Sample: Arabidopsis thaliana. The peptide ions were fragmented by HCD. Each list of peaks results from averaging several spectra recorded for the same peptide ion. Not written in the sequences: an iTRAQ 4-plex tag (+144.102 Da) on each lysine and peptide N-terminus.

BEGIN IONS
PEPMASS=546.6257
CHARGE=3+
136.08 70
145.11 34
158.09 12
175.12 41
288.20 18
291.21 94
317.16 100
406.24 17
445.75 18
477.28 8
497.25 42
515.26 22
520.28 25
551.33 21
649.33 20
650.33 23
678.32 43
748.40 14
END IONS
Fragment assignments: y1 +K = 291.21, y2 +D = 406.24, y3 +N = 520.28, y4 +E = 649.33, y5 +V = 748.40, b2 +GD = 317.16, b4 +PT = 515.26, b5 +Y = 678.32, b4-H2O = 497.25, a5 = 650.33, Imm-Y = 136.08, tag ion = 145.11
Best match: GDPTYLVVENDK [high, 99%]
Elemental formula: C67[13C]6H116N16[15N]2O24
Bond coverage: 8 of 11
Protein: Cytochrome b6-f complex iron-sulfur subunit, chloroplastic (petC, Q9ZR03)
Protein's organism: Arabidopsis thaliana
Order not shown by the fragments: G1-D2, P3-T4, L6-V7